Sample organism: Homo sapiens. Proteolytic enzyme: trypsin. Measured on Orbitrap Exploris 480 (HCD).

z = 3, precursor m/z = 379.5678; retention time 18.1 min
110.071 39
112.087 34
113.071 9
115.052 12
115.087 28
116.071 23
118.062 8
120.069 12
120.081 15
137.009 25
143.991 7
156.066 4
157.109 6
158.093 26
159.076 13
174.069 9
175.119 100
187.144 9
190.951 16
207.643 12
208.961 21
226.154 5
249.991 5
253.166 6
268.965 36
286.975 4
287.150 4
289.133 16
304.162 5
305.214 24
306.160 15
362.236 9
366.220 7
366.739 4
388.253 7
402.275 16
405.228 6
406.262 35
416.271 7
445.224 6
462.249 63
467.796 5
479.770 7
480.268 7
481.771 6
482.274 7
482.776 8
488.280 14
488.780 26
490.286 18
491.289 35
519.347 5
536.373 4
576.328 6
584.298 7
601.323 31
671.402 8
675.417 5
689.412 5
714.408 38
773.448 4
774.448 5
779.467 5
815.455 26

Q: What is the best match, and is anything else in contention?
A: (tmtpro)-TLRGVMR (prob. 99%)

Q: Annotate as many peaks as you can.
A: {"imm R-NH3": 112.087, "y1-H2O": 157.109, "y1-NH3": 158.093, "y1": 175.119, "y2-NH3": 289.133, "intact tag": 305.214, "y2": 306.160, "y6(2+)": 366.220, "b4(2+)": 366.739, "y3": 405.228, "b1": 406.262, "b5(2+)": 416.271, "y4-NH3": 445.224, "y4": 462.249, "b2": 519.347, "y5-NH3": 601.323, "y6-NH3": 714.408}

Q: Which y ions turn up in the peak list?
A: y1, y2, y3, y4 and y6.